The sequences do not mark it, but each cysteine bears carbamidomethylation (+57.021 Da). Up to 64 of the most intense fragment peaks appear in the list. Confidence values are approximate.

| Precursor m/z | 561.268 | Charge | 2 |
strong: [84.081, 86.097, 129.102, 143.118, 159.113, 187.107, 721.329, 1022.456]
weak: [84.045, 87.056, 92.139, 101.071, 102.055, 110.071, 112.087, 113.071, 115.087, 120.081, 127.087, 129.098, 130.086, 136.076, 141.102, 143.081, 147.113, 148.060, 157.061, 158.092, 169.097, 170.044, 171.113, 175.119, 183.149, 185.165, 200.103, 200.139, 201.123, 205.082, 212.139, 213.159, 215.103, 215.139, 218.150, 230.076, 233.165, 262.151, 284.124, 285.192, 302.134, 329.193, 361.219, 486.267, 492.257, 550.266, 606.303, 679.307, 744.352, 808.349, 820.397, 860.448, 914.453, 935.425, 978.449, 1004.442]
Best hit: VSDVDNMVSR
How sure: almost certain, 99%
Runners-up: none in contention
PTMs: none
Chemical formula: C44H76N14O18S
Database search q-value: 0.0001
Protein: Stage 0 sporulation protein A homolog (cheV, C7G6V9)
Precursor neutral mass: 1120.521 Da
Ion assignments: 87.06 imm(N), 112.09 imm(R-NH3), 158.09 y1-NH3, 159.11 a2, 169.10 b2-H2O, 175.12 y1, 187.11 b2, 262.15 y2, 284.12 b3-H2O, 302.13 b3, 361.22 y3, 492.26 y4, 606.30 y5, 721.33 y6, 820.40 y7, 935.43 y8, 1004.44 y9-H2O, 1022.46 y9

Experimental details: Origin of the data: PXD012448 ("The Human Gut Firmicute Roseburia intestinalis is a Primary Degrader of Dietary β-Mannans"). Material from Roseburia intestinalis L1-82 was analysed. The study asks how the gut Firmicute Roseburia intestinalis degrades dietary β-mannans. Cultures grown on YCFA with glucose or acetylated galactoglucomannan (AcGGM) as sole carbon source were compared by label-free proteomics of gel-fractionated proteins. Sample details: strain: L1-82; genome: PRJNA30005; medium: YCFA with 0.5% glucose; time: mid-exponential phase. Digestion protease: trypsin. Spectra were recorded on Q Exactive using HCD fragmentation.